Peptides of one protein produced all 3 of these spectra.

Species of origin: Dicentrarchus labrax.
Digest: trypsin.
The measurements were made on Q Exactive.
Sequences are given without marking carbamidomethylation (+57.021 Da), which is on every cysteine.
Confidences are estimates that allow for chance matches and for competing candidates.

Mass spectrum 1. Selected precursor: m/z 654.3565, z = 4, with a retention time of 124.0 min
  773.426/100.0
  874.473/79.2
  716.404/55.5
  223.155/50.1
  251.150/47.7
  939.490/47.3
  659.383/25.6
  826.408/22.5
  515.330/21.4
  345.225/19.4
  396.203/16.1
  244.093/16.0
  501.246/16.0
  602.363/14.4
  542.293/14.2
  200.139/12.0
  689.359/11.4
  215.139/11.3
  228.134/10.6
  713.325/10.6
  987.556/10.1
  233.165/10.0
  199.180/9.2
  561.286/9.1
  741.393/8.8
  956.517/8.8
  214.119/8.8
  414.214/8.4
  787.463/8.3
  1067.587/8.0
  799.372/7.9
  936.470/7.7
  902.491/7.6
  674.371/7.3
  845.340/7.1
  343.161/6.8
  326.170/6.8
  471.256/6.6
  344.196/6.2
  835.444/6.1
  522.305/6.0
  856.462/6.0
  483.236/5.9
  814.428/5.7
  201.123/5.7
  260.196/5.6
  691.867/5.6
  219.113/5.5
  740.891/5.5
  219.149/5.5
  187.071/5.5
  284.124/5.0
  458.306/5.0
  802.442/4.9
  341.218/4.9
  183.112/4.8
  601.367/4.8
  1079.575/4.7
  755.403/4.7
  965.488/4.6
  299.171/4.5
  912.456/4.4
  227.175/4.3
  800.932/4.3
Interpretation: HIYSPDLLKDQVAFITGGGSGIGLR (99%)
Ions assigned:
  773.426/100.0 y9
  874.473/79.2 y10
  716.404/55.5 y8
  223.155/50.1 a2
  251.150/47.7 b2
  939.490/47.3 b8
  659.383/25.6 y7
  826.408/22.5 b7
  515.330/21.4 y5
  345.225/19.4 y3
  396.203/16.1 b3-H2O
  244.093/16.0 int DQ
  501.246/16.0 b4
  602.363/14.4 y6
  542.293/14.2 unknown
  200.139/12.0 int QV-CO
  689.359/11.4 unknown
  215.139/11.3 int IT
  228.134/10.6 int QV
  713.325/10.6 b6
  987.556/10.1 y11
  233.165/10.0 unknown
  199.180/9.2 int LL-CO
  561.286/9.1 unknown
  741.393/8.8 b13^2+ isotope
  956.517/8.8 unknown
  214.119/8.8 unknown
  414.214/8.4 b3
  787.463/8.3 unknown
  1067.587/8.0 b9
  799.372/7.9 unknown
  936.470/7.7 unknown
  902.491/7.6 unknown
  674.371/7.3 unknown
  845.340/7.1 unknown
  343.161/6.8 int DQV
  326.170/6.8 int PDL
  471.256/6.6 int KDQV
  344.196/6.2 unknown
  835.444/6.1 unknown
  522.305/6.0 unknown
  856.462/6.0 y10-H2O
  483.236/5.9 b4-H2O
  814.428/5.7 b14^2+
  201.123/5.7 unknown
  260.196/5.6 unknown
  691.867/5.6 unknown
  219.113/5.5 int AF
  740.891/5.5 b13^2+
  219.149/5.5 unknown
  187.071/5.5 unknown
  284.124/5.0 unknown
  458.306/5.0 y4
  802.442/4.9 unknown
  341.218/4.9 int GIGL
  183.112/4.8 unknown
  601.367/4.8 unknown
  1079.575/4.7 unknown
  755.403/4.7 unknown
  965.488/4.6 unknown
  299.171/4.5 int QVA
  912.456/4.4 unknown
  227.175/4.3 int LL
  800.932/4.3 unknown

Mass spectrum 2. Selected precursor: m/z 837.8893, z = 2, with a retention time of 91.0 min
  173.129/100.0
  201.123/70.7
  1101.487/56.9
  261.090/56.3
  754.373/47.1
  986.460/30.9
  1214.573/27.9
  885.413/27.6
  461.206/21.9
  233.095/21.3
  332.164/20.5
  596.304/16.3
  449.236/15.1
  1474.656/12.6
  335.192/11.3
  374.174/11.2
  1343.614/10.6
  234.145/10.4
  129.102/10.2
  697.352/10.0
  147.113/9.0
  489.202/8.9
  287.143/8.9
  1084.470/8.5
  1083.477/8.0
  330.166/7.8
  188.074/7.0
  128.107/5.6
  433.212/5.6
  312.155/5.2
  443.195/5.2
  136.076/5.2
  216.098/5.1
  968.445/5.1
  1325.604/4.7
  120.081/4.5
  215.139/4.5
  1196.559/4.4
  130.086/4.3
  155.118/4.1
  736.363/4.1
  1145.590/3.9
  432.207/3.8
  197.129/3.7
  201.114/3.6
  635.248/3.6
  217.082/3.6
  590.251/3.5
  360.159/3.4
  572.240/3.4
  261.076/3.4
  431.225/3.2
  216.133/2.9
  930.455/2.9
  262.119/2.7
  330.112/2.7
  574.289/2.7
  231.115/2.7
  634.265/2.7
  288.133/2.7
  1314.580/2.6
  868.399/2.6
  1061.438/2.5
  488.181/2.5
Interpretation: TVMEIDTMGTFNTSK (99%)
Ions assigned:
  173.129/100.0 a2
  201.123/70.7 b2
  1101.487/56.9 y10
  261.090/56.3 int ME
  754.373/47.1 y7
  986.460/30.9 y9
  1214.573/27.9 y11
  885.413/27.6 y8
  461.206/21.9 b4
  233.095/21.3 int TM
  332.164/20.5 b3
  596.304/16.3 y5
  449.236/15.1 y4
  1474.656/12.6 y13
  335.192/11.3 y3
  374.174/11.2 int MEI
  1343.614/10.6 y12
  234.145/10.4 y2
  129.102/10.2 y1-H2O
  697.352/10.0 y6
  147.113/9.0 y1
  489.202/8.9 int MEID
  287.143/8.9 unknown
  1084.470/8.5 y10-NH3
  1083.477/8.0 y10-H2O
  330.166/7.8 int IDT
  188.074/7.0 unknown
  128.107/5.6 unknown
  433.212/5.6 a4
  312.155/5.2 int IDT-H2O
  443.195/5.2 b4-H2O
  136.076/5.2 unknown
  216.098/5.1 int NT
  968.445/5.1 y9-H2O
  1325.604/4.7 y12-H2O
  120.081/4.5 imm F
  215.139/4.5 unknown
  1196.559/4.4 y11-H2O
  130.086/4.3 y1-NH3
  155.118/4.1 unknown
  736.363/4.1 y7-H2O
  1145.590/3.9 unknown
  432.207/3.8 y4-NH3
  197.129/3.7 unknown
  201.114/3.6 unknown
  635.248/3.6 unknown
  217.082/3.6 int DT
  590.251/3.5 unknown
  360.159/3.4 int VME
  572.240/3.4 unknown
  261.076/3.4 unknown
  431.225/3.2 y4-H2O
  216.133/2.9 y2-H2O
  930.455/2.9 unknown
  262.119/2.7 int FN
  330.112/2.7 unknown
  574.289/2.7 b5
  231.115/2.7 int VM
  634.265/2.7 unknown
  288.133/2.7 unknown
  1314.580/2.6 unknown
  868.399/2.6 unknown
  1061.438/2.5 unknown
  488.181/2.5 unknown

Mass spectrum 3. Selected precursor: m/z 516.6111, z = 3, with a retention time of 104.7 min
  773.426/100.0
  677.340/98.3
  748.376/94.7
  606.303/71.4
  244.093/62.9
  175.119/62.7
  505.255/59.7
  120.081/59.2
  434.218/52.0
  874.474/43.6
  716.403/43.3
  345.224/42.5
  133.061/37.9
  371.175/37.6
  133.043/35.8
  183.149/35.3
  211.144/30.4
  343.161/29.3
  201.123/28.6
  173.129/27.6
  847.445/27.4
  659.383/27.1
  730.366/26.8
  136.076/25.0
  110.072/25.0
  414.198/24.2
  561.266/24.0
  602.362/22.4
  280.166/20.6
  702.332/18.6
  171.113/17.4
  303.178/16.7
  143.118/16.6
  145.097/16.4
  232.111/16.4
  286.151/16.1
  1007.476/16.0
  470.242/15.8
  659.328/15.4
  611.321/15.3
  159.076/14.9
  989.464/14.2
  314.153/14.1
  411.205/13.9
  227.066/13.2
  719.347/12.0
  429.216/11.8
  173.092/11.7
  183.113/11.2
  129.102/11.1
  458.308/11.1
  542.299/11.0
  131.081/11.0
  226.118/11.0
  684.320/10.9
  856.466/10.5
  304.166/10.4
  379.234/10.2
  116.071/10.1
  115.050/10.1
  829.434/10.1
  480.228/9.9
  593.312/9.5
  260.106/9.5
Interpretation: DQVAFITGGGSGIGLR (99%)
Ions assigned:
  773.426/100.0 y9
  677.340/98.3 unknown
  748.376/94.7 unknown
  606.303/71.4 unknown
  244.093/62.9 b2
  175.119/62.7 y1
  505.255/59.7 unknown
  120.081/59.2 imm F
  434.218/52.0 unknown
  874.474/43.6 y10
  716.403/43.3 y8
  345.224/42.5 y3
  133.061/37.9 unknown
  371.175/37.6 unknown
  133.043/35.8 unknown
  183.149/35.3 unknown
  211.144/30.4 unknown
  343.161/29.3 b3
  201.123/28.6 unknown
  173.129/27.6 unknown
  847.445/27.4 unknown
  659.383/27.1 y7
  730.366/26.8 unknown
  136.076/25.0 unknown
  110.072/25.0 unknown
  414.198/24.2 b4
  561.266/24.0 b5
  602.362/22.4 y6
  280.166/20.6 unknown
  702.332/18.6 unknown
  171.113/17.4 unknown
  303.178/16.7 unknown
  143.118/16.6 unknown
  145.097/16.4 unknown
  232.111/16.4 unknown
  286.151/16.1 unknown
  1007.476/16.0 unknown
  470.242/15.8 unknown
  659.328/15.4 unknown
  611.321/15.3 unknown
  159.076/14.9 unknown
  989.464/14.2 unknown
  314.153/14.1 unknown
  411.205/13.9 unknown
  227.066/13.2 b2-NH3
  719.347/12.0 unknown
  429.216/11.8 unknown
  173.092/11.7 unknown
  183.113/11.2 unknown
  129.102/11.1 unknown
  458.308/11.1 y4
  542.299/11.0 unknown
  131.081/11.0 unknown
  226.118/11.0 unknown
  684.320/10.9 unknown
  856.466/10.5 y10-H2O
  304.166/10.4 unknown
  379.234/10.2 unknown
  116.071/10.1 unknown
  115.050/10.1 unknown
  829.434/10.1 unknown
  480.228/9.9 unknown
  593.312/9.5 unknown
  260.106/9.5 unknown
Another precursor seems to contribute: LSMPLCVAATAMQR, 3+, precursor 516.93. Ions: b2 = 201.123, y2 = 303.178, b4 = 429.216, y3 = 434.218, y4 = 505.255, b5 = 542.299, y5 = 606.303, y6 = 677.340, b6 = 702.332, y7 = 748.376, y8 = 847.445, y9 = 1007.476

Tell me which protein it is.
Peroxisomal 2,4-dienoyl-CoA reductase [(3E)-enoyl-CoA-producing] (decr2, A0A8C4GJ35).

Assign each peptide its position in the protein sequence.
HIYSPDLLKDQVAFITGGGSGIGLR (26-50), DQVAFITGGGSGIGLR (35-50), TVMEIDTMGTFNTSK (139-153).

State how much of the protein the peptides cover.
Out of 300 residues, 40; that is 13%.